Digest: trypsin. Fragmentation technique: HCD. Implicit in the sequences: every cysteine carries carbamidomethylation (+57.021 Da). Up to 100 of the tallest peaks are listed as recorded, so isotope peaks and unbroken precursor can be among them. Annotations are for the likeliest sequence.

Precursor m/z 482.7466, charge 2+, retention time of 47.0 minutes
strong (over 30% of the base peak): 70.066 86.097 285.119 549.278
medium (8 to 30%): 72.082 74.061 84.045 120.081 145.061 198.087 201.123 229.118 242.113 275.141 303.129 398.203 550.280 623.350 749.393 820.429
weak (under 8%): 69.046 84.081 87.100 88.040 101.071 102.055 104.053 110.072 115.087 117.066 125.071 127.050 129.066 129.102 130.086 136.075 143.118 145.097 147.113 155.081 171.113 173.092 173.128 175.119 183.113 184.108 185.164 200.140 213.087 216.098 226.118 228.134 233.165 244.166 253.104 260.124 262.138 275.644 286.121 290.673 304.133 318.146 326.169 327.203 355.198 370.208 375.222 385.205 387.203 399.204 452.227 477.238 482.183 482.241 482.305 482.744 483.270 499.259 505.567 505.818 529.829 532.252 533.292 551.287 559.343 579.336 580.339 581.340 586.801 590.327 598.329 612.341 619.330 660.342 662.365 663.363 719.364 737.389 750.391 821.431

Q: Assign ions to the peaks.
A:
mz,ion
175.119,y(1)
452.227,y(4)
549.278,y(5)
275.141,y(5)++
662.365,y(6)
749.393,y(7)
820.429,y(8)
145.061,b(1)
216.098,b(2)
303.129,b(3)
532.252,y(5)-NH3
198.087,b(2)-H2O
285.119,b(3)-H2O
398.203,b(4)-H2O
117.066,a(1)
482.744,parent++
155.081,PG internal
173.128,SL-CO internal
183.113,SL-H2O internal
201.123,SL internal
318.146,PGY internal
355.198,SLPG internal
70.066,imm. P
74.061,imm. T
86.097,imm. L/I
136.075,imm. Y
87.100,imm. L/I 13C
275.644,y(5)++ 13C
286.121,b(3)-H2O 13C
304.133,b(3) 13C
399.204,b(4)-H2O 13C
550.280,y(5) 13C
551.287,y(5) 13C2
663.363,y(6) 13C
750.391,y(7) 13C
821.431,y(8) 13C

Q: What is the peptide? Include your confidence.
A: (+43.01)-TASLPGYGR
Match confidence: 99%

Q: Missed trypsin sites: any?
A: Zero.